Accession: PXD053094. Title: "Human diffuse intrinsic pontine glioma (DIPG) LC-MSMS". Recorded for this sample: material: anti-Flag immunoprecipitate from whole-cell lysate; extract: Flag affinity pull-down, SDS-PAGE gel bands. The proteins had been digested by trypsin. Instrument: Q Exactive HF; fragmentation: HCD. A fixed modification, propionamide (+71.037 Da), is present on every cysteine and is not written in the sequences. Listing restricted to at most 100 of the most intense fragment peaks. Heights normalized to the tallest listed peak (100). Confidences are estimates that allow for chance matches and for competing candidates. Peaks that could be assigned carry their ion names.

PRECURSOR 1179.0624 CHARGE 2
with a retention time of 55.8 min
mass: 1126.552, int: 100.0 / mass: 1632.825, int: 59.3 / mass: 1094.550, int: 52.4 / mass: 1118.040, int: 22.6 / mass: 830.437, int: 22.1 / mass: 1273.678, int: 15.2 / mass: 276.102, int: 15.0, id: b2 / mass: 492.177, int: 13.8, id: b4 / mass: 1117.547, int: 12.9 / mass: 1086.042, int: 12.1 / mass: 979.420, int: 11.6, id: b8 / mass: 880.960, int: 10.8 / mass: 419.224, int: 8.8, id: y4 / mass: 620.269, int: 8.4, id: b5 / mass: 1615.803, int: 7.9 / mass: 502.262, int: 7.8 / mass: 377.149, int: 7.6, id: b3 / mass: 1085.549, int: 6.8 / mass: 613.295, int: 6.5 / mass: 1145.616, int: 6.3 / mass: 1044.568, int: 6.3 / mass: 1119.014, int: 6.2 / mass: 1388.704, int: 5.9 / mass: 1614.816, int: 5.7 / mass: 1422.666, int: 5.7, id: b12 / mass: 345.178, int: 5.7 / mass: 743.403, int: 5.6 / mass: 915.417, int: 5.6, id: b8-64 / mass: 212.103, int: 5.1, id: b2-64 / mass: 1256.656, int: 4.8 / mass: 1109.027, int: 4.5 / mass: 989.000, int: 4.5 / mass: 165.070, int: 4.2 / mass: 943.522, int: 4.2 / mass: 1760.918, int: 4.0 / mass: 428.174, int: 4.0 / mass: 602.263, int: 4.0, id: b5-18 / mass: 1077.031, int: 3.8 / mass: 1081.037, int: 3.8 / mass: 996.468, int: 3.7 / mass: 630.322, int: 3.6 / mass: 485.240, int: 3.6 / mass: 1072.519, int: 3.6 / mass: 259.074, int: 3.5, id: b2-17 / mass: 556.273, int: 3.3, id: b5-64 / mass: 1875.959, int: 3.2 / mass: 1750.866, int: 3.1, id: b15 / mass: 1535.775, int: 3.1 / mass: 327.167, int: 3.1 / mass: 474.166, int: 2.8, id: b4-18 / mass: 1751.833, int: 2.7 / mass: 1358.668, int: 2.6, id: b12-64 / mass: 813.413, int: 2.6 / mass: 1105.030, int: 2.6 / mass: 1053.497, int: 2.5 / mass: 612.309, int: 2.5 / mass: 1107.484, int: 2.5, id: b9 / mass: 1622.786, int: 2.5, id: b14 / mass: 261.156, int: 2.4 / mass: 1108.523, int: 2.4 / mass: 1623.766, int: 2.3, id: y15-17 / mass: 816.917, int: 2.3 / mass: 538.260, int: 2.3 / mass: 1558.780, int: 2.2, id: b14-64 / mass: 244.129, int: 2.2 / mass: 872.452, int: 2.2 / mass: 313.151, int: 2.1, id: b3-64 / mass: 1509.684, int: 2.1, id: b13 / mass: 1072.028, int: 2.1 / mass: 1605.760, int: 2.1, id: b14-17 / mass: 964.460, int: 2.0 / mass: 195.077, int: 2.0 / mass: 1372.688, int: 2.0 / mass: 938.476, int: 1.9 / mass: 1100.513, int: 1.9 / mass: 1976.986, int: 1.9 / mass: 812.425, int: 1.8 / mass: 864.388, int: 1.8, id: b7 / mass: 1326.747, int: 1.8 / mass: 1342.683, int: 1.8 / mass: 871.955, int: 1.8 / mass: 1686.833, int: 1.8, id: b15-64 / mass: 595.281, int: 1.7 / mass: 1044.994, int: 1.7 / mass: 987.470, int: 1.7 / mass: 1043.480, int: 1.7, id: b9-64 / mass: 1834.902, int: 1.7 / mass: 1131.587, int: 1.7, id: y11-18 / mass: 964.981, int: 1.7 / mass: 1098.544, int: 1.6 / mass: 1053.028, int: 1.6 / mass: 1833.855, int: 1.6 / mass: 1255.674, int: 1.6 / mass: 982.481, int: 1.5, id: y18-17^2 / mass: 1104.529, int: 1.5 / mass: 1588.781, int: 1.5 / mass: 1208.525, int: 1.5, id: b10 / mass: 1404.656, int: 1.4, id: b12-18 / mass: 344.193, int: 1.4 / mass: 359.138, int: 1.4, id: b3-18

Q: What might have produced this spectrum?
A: M[Oxidation]QTDKPFDQTTISLQMGTNKG [99%]

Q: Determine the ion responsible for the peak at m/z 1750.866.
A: Assignment for m/z 1750.866: b15, i.e. the first 15 residues (MQTDKPFDQTTISLQ), charge 1+.

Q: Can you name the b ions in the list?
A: b2, b3, b4, b5, b7, b8, b9, b10, b12, b13, b14 and b15.